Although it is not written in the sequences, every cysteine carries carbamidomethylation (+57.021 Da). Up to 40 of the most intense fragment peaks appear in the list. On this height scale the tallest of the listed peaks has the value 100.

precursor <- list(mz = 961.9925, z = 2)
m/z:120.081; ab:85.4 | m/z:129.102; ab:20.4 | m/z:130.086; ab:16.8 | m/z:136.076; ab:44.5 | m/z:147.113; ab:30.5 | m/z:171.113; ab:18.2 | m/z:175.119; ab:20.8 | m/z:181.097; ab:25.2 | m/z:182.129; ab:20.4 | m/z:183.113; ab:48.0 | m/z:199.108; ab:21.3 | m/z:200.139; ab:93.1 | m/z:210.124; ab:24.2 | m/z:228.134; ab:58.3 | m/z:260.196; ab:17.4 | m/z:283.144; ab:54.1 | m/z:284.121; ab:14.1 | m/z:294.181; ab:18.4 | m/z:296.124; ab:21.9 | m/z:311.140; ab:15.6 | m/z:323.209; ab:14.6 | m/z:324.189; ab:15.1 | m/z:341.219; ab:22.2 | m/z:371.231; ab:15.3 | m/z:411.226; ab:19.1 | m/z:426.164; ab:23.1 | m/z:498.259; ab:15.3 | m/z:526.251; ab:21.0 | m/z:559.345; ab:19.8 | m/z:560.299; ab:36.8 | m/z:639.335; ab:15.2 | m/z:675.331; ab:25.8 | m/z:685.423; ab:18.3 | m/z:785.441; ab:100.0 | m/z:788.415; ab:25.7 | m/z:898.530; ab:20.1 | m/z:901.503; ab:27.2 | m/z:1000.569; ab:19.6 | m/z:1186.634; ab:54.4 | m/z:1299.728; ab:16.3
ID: FYDPTLGEVLLDGENIK
Estimated confidence: 99%
Modified residues: none
Molecular formula: C88H135N19O29
Calculated monoisotopic mass: 1921.9673 Da
Share of listed intensity explained: 62%
Bond coverage: 11 of 16
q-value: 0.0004
Residues the ladder does not order: F1-Y2, P4-T5, G7-E8, G13-N15
Peak labels:
m/z:120.081; ab:85.4; annotation:F immonium | m/z:129.102; ab:20.4; annotation:y1-H2O+ | m/z:130.086; ab:16.8; annotation:y1-NH3+ | m/z:136.076; ab:44.5; annotation:Y immonium | m/z:147.113; ab:30.5; annotation:y1+ | m/z:171.113; ab:18.2; annotation:int(LG) | m/z:175.119; ab:20.8; annotation:? | m/z:181.097; ab:25.2; annotation:int(PT-H2O) | m/z:182.129; ab:20.4; annotation:? | m/z:183.113; ab:48.0; annotation:? | m/z:199.108; ab:21.3; annotation:int(PT) | m/z:200.139; ab:93.1; annotation:int(NI-CO) | m/z:210.124; ab:24.2; annotation:? | m/z:228.134; ab:58.3; annotation:int(NI) | m/z:260.196; ab:17.4; annotation:y2+ | m/z:283.144; ab:54.1; annotation:a2+ | m/z:284.121; ab:14.1; annotation:? | m/z:294.181; ab:18.4; annotation:? | m/z:296.124; ab:21.9; annotation:? | m/z:311.140; ab:15.6; annotation:b2+ | m/z:323.209; ab:14.6; annotation:? | m/z:324.189; ab:15.1; annotation:? | m/z:341.219; ab:22.2; annotation:? | m/z:371.231; ab:15.3; annotation:? | m/z:411.226; ab:19.1; annotation:? | m/z:426.164; ab:23.1; annotation:b3+ | m/z:498.259; ab:15.3; annotation:int(PTLGE) | m/z:526.251; ab:21.0; annotation:? | m/z:559.345; ab:19.8; annotation:? | m/z:560.299; ab:36.8; annotation:y5+ | m/z:639.335; ab:15.2; annotation:? | m/z:675.331; ab:25.8; annotation:y6+ | m/z:685.423; ab:18.3; annotation:? | m/z:785.441; ab:100.0; annotation:? | m/z:788.415; ab:25.7; annotation:y7+ | m/z:898.530; ab:20.1; annotation:? | m/z:901.503; ab:27.2; annotation:y8+ | m/z:1000.569; ab:19.6; annotation:y9+ | m/z:1186.634; ab:54.4; annotation:y11+ | m/z:1299.728; ab:16.3; annotation:y12+

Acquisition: Proteolytic enzyme: trypsin. The mass spectrometer was Q Exactive.